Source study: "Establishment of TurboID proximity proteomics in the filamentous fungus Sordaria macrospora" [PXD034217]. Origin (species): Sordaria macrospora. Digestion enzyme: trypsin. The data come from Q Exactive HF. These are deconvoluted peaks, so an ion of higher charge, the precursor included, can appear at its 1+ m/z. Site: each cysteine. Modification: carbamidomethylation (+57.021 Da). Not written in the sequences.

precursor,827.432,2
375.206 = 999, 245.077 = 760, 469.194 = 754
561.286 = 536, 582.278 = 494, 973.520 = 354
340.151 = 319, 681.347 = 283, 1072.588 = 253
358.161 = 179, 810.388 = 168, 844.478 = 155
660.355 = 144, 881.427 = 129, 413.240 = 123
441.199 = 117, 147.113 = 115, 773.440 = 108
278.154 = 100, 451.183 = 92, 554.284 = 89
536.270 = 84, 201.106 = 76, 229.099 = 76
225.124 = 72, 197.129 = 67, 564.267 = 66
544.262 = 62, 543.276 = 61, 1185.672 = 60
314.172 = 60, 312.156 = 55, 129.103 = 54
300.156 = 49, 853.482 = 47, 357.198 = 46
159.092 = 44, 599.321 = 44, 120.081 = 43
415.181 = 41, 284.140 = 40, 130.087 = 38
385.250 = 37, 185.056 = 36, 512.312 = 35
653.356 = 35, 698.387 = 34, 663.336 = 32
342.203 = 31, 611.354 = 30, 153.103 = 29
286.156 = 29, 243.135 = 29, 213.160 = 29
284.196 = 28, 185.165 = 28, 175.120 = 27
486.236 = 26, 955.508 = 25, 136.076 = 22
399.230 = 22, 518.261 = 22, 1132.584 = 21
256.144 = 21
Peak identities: y1-H2O+ (129.103), y1-NH3+ (130.087), y1+ (147.113), Imm-W (159.092), internal-LV-CO (185.165), a2+ (197.129), internal-PM-CO (201.106), internal-LV (213.160), b2+ (225.124), internal-PM (229.099), internal-EL (243.135), internal-DE (245.077), internal-WP-CO (256.144), y2+ (278.154), internal-WP (284.140), internal-AIV (284.196), internal-VW (286.156), internal-VEA (300.156), a3+ (312.156), internal-EAI (314.172), b3+ (340.151), internal-ELV (342.203), y3-H2O+ (357.198), internal-IDE (358.161), y3+ (375.206), internal-LVEA (413.240), internal-WPM (415.181), a4+ (441.199), b4-H2O+ (451.183), b4+ (469.194), y4-H2O+ (543.276), y4-NH3+ (544.262), a5+ (554.284), y4+ (561.286), b5-H2O+ (564.267), b5+ (582.278), a6+ (653.356), y5+ (660.355), b6-H2O+ (663.336), b6+ (681.347), y6+ (773.440), b7+ (810.388), y7+ (844.478), b8+ (881.427), y8-H2O+ (955.508), y8+ (973.520), y9+ (1072.588), y10+ (1185.672)
First choice: (pyro)-QIDELVEAIVWPMK (confident)
Modifications: cyclisation to pyroglutamate on the N-terminus | Chemical formula: C77H120N16O22S | Calculated monoisotopic mass: 1652.8484 Da | Protein: 26S proteasome regulatory subunit 6A (SMACR_07333, A0A8S8ZH55) | Protein positions: 215-228 | Neutral mass: 1652.849 Da